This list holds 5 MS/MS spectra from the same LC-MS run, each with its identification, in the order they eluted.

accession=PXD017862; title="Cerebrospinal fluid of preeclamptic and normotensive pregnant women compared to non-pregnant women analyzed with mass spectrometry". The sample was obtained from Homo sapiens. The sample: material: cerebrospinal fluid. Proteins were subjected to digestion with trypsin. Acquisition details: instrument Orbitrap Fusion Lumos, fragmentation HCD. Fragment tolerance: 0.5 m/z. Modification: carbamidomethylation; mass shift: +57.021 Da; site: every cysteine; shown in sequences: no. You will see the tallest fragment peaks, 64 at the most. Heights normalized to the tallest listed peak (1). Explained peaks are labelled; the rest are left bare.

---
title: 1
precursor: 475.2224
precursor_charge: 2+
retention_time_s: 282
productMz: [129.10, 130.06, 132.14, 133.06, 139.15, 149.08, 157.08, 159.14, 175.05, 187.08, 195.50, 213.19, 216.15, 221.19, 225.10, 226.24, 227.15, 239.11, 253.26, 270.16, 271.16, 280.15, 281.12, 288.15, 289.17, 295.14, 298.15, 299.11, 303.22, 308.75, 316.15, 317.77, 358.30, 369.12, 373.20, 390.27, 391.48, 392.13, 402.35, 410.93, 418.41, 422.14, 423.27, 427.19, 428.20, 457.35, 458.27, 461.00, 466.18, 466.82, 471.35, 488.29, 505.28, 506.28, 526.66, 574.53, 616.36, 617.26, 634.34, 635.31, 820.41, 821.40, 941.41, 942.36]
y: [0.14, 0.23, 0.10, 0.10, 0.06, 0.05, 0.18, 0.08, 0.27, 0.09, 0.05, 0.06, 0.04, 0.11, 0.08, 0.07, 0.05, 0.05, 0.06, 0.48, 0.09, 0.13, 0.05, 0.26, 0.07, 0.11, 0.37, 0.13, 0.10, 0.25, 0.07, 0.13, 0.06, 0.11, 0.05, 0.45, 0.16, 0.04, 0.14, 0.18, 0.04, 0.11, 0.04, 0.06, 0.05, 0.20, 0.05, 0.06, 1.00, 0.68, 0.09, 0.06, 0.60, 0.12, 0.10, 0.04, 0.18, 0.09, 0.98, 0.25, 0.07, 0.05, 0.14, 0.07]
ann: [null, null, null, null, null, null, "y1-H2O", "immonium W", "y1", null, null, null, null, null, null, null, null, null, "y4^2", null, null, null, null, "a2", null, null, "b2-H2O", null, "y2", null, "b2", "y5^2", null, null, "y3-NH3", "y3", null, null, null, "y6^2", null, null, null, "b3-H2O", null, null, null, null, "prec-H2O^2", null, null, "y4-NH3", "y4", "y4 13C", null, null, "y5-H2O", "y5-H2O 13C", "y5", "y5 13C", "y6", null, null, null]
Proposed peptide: EWEDSKR
How sure: high

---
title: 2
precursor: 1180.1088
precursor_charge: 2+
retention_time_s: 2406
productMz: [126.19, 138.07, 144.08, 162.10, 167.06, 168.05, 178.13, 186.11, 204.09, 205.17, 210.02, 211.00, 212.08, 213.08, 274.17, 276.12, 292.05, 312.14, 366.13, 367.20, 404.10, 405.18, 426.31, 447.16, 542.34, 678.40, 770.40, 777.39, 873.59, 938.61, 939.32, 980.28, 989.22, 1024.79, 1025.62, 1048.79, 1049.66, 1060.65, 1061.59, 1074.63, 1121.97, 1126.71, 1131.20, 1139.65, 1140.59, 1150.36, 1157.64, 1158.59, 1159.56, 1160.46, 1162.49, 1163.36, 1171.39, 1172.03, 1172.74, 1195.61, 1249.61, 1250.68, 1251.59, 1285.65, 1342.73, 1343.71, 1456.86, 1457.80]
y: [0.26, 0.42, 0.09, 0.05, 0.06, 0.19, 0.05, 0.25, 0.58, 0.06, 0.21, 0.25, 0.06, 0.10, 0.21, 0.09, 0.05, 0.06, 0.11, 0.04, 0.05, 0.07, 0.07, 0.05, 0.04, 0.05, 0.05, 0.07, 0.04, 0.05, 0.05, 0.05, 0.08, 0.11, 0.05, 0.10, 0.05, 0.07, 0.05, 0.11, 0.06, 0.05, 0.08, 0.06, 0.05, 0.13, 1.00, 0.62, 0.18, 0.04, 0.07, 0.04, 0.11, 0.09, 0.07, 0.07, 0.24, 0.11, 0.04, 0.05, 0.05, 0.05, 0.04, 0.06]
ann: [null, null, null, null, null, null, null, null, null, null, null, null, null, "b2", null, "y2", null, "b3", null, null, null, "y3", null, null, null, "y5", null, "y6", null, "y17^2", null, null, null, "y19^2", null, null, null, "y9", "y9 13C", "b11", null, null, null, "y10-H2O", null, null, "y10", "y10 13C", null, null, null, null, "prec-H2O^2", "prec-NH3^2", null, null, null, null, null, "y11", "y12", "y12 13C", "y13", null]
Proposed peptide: VLVATCTSANGKPPSVVSWETR
How sure: high

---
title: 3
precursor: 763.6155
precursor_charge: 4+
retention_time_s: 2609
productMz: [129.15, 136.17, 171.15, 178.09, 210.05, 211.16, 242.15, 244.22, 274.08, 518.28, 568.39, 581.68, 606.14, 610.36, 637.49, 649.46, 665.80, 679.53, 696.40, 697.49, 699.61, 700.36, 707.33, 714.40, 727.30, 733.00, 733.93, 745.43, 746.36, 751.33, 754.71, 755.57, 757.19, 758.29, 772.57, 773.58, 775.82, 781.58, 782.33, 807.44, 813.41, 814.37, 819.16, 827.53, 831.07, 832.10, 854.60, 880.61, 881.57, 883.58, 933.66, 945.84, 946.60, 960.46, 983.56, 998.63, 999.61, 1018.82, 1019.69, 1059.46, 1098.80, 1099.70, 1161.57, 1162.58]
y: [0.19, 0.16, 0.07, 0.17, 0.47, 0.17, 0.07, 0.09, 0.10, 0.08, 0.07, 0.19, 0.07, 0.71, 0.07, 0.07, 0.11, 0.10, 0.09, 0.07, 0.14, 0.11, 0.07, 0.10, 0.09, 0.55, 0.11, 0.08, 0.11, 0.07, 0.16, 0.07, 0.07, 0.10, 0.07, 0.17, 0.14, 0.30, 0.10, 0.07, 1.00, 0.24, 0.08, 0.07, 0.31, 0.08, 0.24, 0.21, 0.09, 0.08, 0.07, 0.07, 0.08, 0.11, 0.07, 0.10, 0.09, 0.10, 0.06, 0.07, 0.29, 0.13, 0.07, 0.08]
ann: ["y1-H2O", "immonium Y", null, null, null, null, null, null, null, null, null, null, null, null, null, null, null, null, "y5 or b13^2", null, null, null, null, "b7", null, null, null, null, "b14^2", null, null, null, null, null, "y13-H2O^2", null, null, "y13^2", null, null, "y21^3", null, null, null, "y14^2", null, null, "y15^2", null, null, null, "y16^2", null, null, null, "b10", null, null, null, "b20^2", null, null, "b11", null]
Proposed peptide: AFHTASVLGNYMVVYGGNVHTHYQEEK
How sure: fairly high

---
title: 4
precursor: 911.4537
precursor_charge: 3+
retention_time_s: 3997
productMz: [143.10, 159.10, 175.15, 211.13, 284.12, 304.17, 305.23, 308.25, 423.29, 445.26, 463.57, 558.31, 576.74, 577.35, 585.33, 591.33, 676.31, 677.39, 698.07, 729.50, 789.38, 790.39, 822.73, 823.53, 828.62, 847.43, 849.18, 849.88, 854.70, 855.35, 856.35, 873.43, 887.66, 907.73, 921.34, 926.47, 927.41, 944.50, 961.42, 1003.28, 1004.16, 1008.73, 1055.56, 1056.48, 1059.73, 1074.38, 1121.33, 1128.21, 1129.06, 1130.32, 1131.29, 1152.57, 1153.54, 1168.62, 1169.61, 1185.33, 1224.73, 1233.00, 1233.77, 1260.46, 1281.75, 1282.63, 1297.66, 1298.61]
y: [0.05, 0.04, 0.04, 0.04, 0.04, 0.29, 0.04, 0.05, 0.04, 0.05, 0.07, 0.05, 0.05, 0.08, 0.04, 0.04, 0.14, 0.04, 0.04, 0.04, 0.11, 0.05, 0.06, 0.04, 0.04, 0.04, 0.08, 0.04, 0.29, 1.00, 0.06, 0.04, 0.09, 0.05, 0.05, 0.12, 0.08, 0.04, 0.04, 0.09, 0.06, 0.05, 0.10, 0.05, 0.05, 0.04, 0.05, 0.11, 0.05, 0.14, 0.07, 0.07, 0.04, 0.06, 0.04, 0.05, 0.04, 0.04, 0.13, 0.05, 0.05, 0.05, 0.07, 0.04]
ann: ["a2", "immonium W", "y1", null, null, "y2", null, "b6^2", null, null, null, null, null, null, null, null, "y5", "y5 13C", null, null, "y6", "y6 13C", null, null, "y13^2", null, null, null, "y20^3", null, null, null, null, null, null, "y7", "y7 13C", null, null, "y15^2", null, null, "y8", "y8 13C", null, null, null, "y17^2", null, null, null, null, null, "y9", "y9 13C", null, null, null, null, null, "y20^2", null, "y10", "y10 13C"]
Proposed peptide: GLPPLHIYWMNIELEHIEQDER
How sure: high

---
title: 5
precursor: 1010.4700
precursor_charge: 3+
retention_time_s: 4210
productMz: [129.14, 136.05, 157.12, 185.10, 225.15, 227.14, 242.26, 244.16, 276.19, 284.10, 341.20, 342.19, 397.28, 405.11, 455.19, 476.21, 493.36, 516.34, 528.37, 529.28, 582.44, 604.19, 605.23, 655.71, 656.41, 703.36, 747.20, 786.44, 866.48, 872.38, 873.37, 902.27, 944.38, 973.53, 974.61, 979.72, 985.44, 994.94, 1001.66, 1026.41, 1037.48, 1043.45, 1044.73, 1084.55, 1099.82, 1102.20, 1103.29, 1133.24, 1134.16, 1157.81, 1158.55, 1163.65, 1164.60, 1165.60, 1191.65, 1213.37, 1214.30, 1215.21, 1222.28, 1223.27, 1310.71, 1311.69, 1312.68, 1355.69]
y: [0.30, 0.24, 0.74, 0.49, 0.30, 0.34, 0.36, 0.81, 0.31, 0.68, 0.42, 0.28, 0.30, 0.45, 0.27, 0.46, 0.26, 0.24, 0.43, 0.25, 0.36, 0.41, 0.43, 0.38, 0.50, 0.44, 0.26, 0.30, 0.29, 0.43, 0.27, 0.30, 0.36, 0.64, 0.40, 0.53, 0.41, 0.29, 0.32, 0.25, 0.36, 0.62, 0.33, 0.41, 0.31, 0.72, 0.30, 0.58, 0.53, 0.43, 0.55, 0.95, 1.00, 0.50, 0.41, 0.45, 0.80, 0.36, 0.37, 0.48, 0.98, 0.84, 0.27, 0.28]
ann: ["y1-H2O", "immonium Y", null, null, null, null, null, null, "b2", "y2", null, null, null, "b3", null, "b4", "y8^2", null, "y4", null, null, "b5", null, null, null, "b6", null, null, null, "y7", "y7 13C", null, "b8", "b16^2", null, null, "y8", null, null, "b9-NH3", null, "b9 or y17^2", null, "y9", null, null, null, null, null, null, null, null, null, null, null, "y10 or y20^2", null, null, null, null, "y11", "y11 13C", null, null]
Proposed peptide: CDEAQVLQVWDDPYPEVLSQEPFHK
How sure: high